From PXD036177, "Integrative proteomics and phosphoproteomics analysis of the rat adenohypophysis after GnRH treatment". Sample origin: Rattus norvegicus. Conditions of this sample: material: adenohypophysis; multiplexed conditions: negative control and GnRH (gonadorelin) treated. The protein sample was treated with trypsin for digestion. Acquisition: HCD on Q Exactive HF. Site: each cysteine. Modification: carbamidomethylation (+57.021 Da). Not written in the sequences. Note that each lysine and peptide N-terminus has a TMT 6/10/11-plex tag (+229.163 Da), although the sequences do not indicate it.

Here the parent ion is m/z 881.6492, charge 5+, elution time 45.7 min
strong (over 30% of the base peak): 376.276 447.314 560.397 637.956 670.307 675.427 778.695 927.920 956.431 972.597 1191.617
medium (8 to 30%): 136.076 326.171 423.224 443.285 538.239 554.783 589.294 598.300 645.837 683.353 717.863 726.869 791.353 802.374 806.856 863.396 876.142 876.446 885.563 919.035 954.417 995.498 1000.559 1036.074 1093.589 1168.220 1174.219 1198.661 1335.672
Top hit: CSDAAGYPHATHDLEGPPLDAYSIQGQHTISPLDLAK
Posterior probability: 0.90
Next best: n/a
PTMs: only the fixed ones; Elemental formula: C188[13C]8H301N49[15N]2O62S; Calculated monoisotopic mass: 4403.1898 Da; Source protein: Poly(rC) binding protein 1 (Pcbp1, A0A8I6AH91); Residues: 201-237; Species: Rattus norvegicus; Observed mass: 4403.210 Da; Order not shown by the fragments: C1-G6, P8-D13, P18-L19, Y22-I30, P32-L33
Fragment assignments: {"y2": 447.314, "b16^2": 956.431, "y1": 376.276, "y4": 675.427, "b17^3": 670.307, "b15^2": 927.920, "b20^3": 778.695, "y3": 560.397, "b16^3": 637.956, "y7": 972.597, "b13^2": 806.856, "y6": 885.563, "Y immonium": 136.076, "PLD internal": 326.171, "b7": 954.417, "b13^3": 538.239, "b21^3": 802.374, "b14^2": 863.396, "y20^2": 1198.661, "y18^2": 1093.589, "b6": 791.353, "y6^2": 443.285, "y16^2": 1000.559, "PPLD internal": 423.224, "y17^2": 1036.074}